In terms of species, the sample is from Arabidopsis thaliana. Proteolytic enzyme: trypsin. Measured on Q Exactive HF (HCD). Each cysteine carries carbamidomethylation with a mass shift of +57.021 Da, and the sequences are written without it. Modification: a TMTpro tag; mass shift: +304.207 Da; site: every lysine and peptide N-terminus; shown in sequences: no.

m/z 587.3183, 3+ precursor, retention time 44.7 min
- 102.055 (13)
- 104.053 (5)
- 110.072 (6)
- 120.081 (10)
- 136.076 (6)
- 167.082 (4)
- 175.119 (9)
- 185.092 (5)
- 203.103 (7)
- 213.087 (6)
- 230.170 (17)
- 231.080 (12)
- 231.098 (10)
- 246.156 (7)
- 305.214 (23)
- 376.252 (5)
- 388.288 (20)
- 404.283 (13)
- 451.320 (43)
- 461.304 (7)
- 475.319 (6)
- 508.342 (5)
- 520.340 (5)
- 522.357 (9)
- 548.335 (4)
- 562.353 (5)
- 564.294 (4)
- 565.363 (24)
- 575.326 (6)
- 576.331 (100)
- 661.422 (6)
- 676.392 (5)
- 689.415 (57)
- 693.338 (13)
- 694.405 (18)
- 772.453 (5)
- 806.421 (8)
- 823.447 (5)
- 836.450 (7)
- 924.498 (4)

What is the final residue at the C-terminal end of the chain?
Lysine, K.

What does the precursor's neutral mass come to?
It comes to 1758.933 Da, via (m/z − 1.00728) × 3.

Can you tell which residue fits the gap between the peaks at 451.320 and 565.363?
Subtraction gives 114.043, which matches the residue mass of asparagine (N) (114.043).

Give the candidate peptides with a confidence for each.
{"VGDIM(ox)TEENK": "99%"}

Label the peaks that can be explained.
576.331: b3, 689.415: b4, 451.320: y1, 565.363: y2, 305.214: tag ion, 694.405: y3, 102.055: imm E, 404.283: b1, 231.098: internal TE, 806.421: y4-NH3, 461.304: b2, 203.103: internal TE-CO, 836.450: b5, 213.087: internal TE-H2O, 661.422: a4, 676.392: y3-H2O, 823.447: y4, 772.453: b5-CH4SO, 104.053: imm M, 548.335: a3, 924.498: y5